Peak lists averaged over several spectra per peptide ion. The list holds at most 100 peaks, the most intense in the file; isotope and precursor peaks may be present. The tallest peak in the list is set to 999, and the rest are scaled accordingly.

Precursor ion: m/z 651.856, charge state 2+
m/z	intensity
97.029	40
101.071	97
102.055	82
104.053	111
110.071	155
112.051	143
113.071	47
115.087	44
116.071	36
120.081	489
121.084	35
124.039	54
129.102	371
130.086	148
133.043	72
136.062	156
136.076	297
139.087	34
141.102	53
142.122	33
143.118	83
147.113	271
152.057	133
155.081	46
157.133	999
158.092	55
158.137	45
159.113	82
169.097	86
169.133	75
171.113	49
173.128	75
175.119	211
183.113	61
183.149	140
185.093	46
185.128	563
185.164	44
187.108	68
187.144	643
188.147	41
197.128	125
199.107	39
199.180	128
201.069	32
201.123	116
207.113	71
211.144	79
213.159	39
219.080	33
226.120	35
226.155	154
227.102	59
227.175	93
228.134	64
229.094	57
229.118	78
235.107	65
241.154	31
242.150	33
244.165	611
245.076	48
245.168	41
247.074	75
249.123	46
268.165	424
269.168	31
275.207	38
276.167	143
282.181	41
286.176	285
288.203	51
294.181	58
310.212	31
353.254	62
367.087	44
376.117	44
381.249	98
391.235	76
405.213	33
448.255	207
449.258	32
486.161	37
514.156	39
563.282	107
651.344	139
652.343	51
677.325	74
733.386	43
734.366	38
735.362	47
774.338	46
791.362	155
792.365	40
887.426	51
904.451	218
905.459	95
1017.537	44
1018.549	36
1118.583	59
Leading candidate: AITILNNN[+0.9840]GFPK
Posterior probability: 0.98
Modified residues: deamidation on N8 | Explained intensity: 54% | Bond coverage: 10 of 11
Ion assignments: y1 = 147.113 | y2 = 244.165 | y3 = 391.235 | y4 = 448.255 | y5 = 563.282 | y6 = 677.325 | y7 = 791.362 | y8 = 904.451 | y9 = 1017.537 | y10 = 1118.583 | b2 = 185.128 | b3 = 286.176 | y1-H2O = 129.102 | y1-NH3 = 130.086 | y2-H2O = 226.155 | y7-NH3 = 774.338 | y8-NH3 = 887.426 | b3-H2O = 268.165 | b4-H2O = 381.249 | a2 = 157.133 | IL-CO internal = 199.180 | IL internal = 227.175 | LN internal = 228.134 | NN internal = 229.094 | immonium F = 120.081 | immonium F iso1 = 121.084 | a2 iso1 = 158.137 | y2 iso1 = 245.168 | b3-H2O iso1 = 269.168 | y4 iso1 = 449.258 | y7 iso1 = 792.365 | y8 iso1 = 905.459 | y9 iso1 = 1018.549

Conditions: The sample originates from Escherichia coli. Dissociation method: HCD.